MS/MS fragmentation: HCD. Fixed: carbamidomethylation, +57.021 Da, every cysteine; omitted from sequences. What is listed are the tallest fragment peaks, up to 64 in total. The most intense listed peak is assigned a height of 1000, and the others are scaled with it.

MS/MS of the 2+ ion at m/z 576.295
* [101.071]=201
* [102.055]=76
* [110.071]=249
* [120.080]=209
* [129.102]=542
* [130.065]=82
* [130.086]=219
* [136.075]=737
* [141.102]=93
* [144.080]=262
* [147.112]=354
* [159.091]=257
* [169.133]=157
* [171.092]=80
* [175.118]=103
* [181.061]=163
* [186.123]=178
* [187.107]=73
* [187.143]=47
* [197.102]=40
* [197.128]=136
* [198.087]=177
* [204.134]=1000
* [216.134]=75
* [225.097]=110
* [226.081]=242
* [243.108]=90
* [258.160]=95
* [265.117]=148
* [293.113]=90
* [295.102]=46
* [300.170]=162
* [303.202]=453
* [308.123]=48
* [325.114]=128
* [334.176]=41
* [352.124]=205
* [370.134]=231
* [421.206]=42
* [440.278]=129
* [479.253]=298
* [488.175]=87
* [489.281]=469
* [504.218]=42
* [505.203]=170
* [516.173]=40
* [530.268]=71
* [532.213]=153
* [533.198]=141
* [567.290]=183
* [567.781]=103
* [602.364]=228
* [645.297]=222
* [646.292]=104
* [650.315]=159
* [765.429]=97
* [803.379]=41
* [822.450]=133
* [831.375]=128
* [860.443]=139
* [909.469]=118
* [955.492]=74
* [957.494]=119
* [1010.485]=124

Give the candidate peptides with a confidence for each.
#1 QNSGYIWVGK [confident]

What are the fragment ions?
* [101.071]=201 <a1>
* [102.055]=76 <?>
* [110.071]=249 <?>
* [120.080]=209 <?>
* [129.102]=542 <y1-H2O>
* [130.065]=82 <?>
* [130.086]=219 <y1-NH3>
* [136.075]=737 <immonium Y>
* [141.102]=93 <?>
* [144.080]=262 <?>
* [147.112]=354 <y1>
* [159.091]=257 <immonium W>
* [169.133]=157 <?>
* [171.092]=80 <?>
* [175.118]=103 <?>
* [181.061]=163 <?>
* [186.123]=178 <y2-H2O>
* [187.107]=73 <y2-NH3>
* [187.143]=47 <?>
* [197.102]=40 <?>
* [197.128]=136 <?>
* [198.087]=177 <?>
* [204.134]=1000 <y2>
* [216.134]=75 <?>
* [225.097]=110 <b2-H2O>
* [226.081]=242 <b2-NH3>
* [243.108]=90 <b2>
* [258.160]=95 <?>
* [265.117]=148 <?>
* [293.113]=90 <?>
* [295.102]=46 <?>
* [300.170]=162 <internal IW>
* [303.202]=453 <y3>
* [308.123]=48 <internal SGY>
* [325.114]=128 <?>
* [334.176]=41 <internal GYI>
* [352.124]=205 <?>
* [370.134]=231 <b4-NH3>
* [421.206]=42 <internal SGYI>
* [440.278]=129 <?>
* [479.253]=298 <?>
* [488.175]=87 <?>
* [489.281]=469 <y4>
* [504.218]=42 <?>
* [505.203]=170 <?>
* [516.173]=40 <?>
* [530.268]=71 <?>
* [532.213]=153 <b5-H2O>
* [533.198]=141 <b5-NH3>
* [567.290]=183 <prec-H2O²⁺>
* [567.781]=103 <prec-NH3²⁺>
* [602.364]=228 <y5>
* [645.297]=222 <b6-H2O>
* [646.292]=104 <?>
* [650.315]=159 <?>
* [765.429]=97 <y6>
* [803.379]=41 <?>
* [822.450]=133 <y7>
* [831.375]=128 <b7-H2O>
* [860.443]=139 <?>
* [909.469]=118 <?>
* [955.492]=74 <?>
* [957.494]=119 <?>
* [1010.485]=124 <?>

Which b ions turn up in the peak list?
b2.

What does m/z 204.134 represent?
That peak, m/z 204.134, is y2: the last 2 residues (GK), charge 1+.